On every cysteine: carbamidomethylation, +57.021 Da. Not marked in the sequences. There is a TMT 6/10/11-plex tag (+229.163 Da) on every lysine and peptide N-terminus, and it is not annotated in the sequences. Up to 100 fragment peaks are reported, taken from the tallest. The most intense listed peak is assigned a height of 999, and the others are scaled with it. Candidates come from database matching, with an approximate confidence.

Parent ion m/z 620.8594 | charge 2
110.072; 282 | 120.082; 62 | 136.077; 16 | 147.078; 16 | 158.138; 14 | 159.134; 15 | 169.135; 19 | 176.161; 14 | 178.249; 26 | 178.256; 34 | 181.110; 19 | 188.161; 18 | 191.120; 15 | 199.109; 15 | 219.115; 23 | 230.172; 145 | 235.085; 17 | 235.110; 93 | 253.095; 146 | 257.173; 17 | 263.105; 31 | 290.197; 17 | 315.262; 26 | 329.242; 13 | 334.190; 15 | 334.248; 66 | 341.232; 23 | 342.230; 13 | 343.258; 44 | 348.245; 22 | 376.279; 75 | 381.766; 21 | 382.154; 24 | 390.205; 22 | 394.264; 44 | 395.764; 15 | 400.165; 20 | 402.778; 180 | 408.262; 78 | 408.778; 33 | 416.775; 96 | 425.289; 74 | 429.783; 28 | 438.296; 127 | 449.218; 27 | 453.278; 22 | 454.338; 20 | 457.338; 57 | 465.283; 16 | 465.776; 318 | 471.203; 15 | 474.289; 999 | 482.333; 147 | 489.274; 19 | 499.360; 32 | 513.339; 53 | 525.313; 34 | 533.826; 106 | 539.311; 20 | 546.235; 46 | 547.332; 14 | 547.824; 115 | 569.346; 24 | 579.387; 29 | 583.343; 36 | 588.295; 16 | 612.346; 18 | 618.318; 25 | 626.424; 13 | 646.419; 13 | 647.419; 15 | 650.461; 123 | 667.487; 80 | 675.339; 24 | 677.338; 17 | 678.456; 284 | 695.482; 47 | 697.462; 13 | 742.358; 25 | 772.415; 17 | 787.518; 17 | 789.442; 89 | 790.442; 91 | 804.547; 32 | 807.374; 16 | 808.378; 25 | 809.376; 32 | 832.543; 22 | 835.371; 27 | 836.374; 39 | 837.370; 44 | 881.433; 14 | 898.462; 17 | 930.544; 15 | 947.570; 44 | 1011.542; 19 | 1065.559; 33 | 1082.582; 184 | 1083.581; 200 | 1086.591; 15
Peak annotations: {"147.078": "y2", "546.235": "y5", "742.358": "y7", "898.462": "y8", "343.258": "b1", "499.360": "b2", "695.482": "b4", "348.245": "b4(2+)", "832.543": "b5", "416.775": "b5(2+)", "947.570": "b6", "474.289": "b6(2+)", "547.824": "b7(2+)", "583.343": "b8(2+)", "881.433": "y8-NH3", "482.333": "b2-NH3", "579.387": "b3-NH3", "678.456": "b4-NH3", "408.262": "b5-NH3(2+)", "930.544": "b6-NH3", "465.283": "b6-H2O(2+)", "465.776": "b6-NH3(2+)", "539.311": "b7-NH3(2+)", "315.262": "a1", "667.487": "a4", "804.547": "a5", "612.346": "p-NH3(2+)", "191.120": "internal FA-CO", "219.115": "internal FA", "235.110": "internal DF-CO", "253.095": "internal HD", "263.105": "internal DF", "334.190": "internal PVH", "400.165": "internal HDF", "449.218": "internal PVHD", "471.203": "internal HDFA", "110.072": "immonium H", "120.082": "immonium F", "230.172": "cleaved tag"}
Putative IDs:
#1 LRPVHDFAG (near certain, 99%)
Chemical formula: C54[13C]4H90N15[15N]O14
Precursor error: +9.3 ppm
Share of listed intensity explained: 59%
Backbone bonds with an ion: 7 of 8
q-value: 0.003
Source protein: 3-chloro-4-hydroxyphenylacetate reductive dehalogenase (cprA, P81594)
Protein positions: 59-67
Measured neutral mass: 1239.704 Da
Order not shown by the fragments: P3-V4

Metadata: Derived from Desulfitobacterium hafniense DCB-2. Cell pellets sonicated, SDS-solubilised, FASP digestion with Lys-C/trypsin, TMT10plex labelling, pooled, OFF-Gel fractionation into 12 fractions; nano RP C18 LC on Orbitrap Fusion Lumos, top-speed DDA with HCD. Sample conditions: strain: DCB-2; material: cells; extract: OFF-Gel peptide fraction; fraction: 09. Enzyme used for proteolysis: trypsin. Fragmentation: HCD; instrument: Orbitrap Fusion Lumos.